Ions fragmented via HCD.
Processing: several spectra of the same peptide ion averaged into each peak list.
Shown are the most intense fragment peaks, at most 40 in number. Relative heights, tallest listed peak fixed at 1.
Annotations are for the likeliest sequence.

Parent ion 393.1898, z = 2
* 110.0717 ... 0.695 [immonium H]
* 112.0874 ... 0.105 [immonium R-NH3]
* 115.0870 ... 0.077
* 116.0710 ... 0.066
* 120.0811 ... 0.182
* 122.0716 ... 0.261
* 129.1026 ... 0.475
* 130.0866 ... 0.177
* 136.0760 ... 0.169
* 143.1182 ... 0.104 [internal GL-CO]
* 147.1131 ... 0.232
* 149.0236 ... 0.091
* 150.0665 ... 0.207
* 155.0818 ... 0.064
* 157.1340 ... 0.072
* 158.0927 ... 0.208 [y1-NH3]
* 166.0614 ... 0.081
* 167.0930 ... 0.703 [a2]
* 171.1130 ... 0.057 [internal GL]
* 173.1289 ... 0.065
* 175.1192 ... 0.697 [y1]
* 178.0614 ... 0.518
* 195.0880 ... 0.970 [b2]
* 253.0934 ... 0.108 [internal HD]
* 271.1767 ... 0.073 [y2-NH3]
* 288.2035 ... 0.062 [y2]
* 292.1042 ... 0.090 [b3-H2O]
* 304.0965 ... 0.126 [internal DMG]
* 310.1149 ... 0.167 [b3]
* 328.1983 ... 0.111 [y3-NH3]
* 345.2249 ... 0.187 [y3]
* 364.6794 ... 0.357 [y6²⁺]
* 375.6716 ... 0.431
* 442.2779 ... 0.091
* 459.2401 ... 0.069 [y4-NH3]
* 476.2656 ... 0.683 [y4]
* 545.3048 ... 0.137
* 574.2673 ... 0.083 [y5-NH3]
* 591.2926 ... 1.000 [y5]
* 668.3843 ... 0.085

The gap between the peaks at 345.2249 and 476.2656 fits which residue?
Observed 131.0407, residue mass 131.0405, matched to methionine (M).

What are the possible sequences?
GHDMGLR, probability 0.99